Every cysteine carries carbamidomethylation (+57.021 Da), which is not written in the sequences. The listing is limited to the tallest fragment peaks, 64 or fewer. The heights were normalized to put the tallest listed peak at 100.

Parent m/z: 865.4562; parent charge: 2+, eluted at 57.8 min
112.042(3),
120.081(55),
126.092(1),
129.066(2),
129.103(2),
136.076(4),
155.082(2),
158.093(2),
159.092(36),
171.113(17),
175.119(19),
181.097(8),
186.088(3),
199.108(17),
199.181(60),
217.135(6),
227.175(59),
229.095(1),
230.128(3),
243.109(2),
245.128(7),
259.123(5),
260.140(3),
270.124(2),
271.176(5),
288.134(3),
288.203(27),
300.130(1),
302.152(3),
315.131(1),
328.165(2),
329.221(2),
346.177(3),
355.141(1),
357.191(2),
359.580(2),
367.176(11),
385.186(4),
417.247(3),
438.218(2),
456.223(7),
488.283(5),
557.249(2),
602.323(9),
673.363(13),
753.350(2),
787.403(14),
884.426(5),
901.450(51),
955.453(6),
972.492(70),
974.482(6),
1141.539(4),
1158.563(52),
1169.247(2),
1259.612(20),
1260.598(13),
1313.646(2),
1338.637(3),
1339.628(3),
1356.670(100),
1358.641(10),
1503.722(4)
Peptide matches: {"ILFPTWANNANAEIR": "99%"}
Molecular formula: C79H120N22O22
Calculated mass: 1728.8948 Da
Mass error: +1.8 ppm
Cleavages seen: 13 of 14
Peak annotations:
120.081  imm(F)
158.093  y1-NH3
159.092  imm(W)
171.113  int PT-CO
175.119  y1
181.097  int PT-H2O
186.088  int AN
199.108  int PT
199.181  a2
217.135  int FP-CO
227.175  b2
229.095  int NN
245.128  int FP
260.140  int TW-CO
270.124  int TW-H2O
271.176  y2-NH3
288.134  int TW
288.203  y2
300.130  int ANN
315.131  int NAE
328.165  int FPT-H2O
346.177  int FPT
367.176  int PTW-H2O
385.186  int PTW
417.247  y3
456.223  int PTWA
488.283  y4
602.323  y5
673.363  y6
787.403  y7
884.426  y8-NH3
901.450  y8
955.453  y9-NH3
972.492  y9
1141.539  y10-NH3
1158.563  y10
1259.612  y11
1339.628  y12-NH3
1356.670  y12
1503.722  y13

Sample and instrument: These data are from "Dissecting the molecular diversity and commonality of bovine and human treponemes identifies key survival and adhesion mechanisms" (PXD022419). Sample details: organism: Treponema pedis; material: cell pellet. Proteins were cut into peptides with trypsin. Instrument | Q Exactive.